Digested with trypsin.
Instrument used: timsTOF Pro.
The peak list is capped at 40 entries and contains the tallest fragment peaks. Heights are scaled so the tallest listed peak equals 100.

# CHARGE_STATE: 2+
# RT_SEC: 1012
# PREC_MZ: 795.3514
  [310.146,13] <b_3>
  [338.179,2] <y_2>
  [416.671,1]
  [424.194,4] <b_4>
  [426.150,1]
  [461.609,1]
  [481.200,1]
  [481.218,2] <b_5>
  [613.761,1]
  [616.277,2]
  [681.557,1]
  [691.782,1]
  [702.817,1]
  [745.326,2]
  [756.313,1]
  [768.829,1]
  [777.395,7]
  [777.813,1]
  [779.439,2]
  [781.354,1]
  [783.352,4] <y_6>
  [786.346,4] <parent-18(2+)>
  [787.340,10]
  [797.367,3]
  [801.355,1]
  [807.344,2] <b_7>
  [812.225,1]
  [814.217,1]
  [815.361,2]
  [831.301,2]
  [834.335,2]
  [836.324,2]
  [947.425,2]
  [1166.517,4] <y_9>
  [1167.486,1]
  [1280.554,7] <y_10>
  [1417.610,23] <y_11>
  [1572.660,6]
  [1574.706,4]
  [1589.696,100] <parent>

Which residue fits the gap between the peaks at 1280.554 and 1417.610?
They sit 137.056 apart, and that matches histidine (H) (residue mass 137.059).

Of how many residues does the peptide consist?
Peptide length = 13 residues.

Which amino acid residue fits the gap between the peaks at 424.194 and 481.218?
Difference 57.024, in line with glycine (G) (residue mass 57.021).

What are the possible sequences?
TAHNGYYESQTYR
P(correct): 99%

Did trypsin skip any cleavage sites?
Zero missed sites.